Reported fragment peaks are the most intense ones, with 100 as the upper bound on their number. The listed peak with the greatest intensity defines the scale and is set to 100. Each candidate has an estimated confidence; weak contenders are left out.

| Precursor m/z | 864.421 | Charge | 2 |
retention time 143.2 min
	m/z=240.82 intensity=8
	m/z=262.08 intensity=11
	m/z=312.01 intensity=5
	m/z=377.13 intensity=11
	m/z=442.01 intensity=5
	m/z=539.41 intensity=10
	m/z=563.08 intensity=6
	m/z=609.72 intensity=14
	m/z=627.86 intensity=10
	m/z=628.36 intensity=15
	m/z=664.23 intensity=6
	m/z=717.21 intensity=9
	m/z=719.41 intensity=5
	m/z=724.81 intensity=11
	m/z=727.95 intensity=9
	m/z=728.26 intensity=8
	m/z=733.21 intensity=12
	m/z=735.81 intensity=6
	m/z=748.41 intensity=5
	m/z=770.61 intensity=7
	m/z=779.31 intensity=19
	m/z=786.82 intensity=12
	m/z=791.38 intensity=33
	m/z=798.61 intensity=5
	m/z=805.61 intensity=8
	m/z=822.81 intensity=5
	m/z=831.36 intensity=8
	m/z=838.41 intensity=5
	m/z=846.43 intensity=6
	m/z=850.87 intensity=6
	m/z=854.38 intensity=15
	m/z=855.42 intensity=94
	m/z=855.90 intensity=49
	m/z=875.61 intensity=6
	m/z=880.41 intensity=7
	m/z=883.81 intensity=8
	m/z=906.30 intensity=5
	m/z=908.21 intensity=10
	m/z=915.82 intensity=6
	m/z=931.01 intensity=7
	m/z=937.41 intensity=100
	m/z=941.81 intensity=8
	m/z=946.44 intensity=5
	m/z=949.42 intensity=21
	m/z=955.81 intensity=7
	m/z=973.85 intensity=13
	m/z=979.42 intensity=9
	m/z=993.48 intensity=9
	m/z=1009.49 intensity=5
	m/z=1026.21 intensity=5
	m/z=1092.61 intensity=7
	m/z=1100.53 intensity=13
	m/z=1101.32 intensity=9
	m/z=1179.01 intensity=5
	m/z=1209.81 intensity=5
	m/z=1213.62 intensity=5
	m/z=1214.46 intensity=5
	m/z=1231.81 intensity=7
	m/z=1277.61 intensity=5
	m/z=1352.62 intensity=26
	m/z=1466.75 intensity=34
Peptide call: WSLQLYGTDTWDSR
Certainty: 0.99
PTMs: none; Molecular formula: C78H110N20O25; Share of listed intensity explained: 49%; Cleavages seen: 9 of 13; Protein: Cytidylate kinase-like family (dsmv_0235, S7TQA3); Protein's organism: Desulfococcus multivorans; Neutral mass: 1726.827 Da
Peak labels: 262.08 (y2); 377.13 (y3); 628.36 (b5); 664.23 (y5); 727.95 (y12^2); 779.31 (y6); 791.38 (b6); 831.36 (b7-17); 855.42 (precursor-18^2); 880.41 (y7); 937.41 (y8); 949.42 (b8); 1100.53 (y9); 1213.62 (y10); 1214.46 (y10 M+1); 1466.75 (b12)

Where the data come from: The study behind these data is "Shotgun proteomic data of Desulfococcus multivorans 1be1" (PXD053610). organism=Desulfococcus multivorans DSM 2059. Proteogenomic study of how Desulfobacteraceae sulfate-reducing bacteria achieve nutritional versatility. Desulfococcus multivorans 1be1 was grown on many single substrates (17 conditions), and whole-cell soluble proteomes from three biological replicates per substrate were profiled by shotgun LC-MS/MS to find substrate-specific and constitutive proteins. Recorded for this sample: strain: 1be1 (DSM 2059); material: cells; extract: whole-cell lysate, tryptic digest (soluble proteins, shotgun). Protein cleavage by trypsin. The data come from Bruker Daltonics amaZon series. MS2 resolution: low (0.5 m/z tolerance).